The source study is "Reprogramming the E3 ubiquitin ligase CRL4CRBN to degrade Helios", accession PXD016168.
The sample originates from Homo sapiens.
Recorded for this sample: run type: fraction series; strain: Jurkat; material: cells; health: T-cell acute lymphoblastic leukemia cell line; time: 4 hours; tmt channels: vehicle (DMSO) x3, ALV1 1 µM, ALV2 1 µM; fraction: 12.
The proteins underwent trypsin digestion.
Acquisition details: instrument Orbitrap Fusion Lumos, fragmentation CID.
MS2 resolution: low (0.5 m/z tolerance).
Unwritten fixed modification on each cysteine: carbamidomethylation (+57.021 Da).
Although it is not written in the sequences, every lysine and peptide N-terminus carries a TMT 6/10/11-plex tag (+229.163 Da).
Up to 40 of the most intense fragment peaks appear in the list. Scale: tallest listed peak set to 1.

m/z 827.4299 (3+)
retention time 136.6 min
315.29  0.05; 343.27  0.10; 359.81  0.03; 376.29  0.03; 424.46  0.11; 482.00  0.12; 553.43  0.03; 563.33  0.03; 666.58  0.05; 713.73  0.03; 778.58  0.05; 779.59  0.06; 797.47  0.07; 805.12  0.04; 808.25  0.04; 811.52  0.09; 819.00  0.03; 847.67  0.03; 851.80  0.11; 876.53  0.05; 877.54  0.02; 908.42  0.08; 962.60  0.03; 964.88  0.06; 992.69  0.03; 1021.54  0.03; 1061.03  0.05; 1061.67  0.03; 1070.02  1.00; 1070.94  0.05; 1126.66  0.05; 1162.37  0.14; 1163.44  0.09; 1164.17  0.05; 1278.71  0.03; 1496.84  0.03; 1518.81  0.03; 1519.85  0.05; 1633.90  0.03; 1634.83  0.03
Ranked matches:
- LPLLLSCCCGDDESVRK (near certain, 99%)
Mods: only the fixed ones; Formula: C98[13C]8H180N26[15N]2O33S3; Calculated mass: 2479.2639 Da; Precursor mass error: +1.6 ppm; Matched intensity: 28%; Backbone bonds with an ion: 8 of 16; Taxon: Homo sapiens; Neutral mass: 2479.268 Da
What each peak is: {"315.29": "a1", "343.27": "b1", "359.81": "y4^2+", "376.29": "y1", "424.46": "y5^2+", "482.00": "y6^2+", "553.43": "b3", "666.58": "b4", "779.59": "b5", "847.67": "y5", "851.80": "y12^2+", "962.60": "y6", "1518.81": "b11", "1633.90": "b12", "1634.83": "b12 iso1"}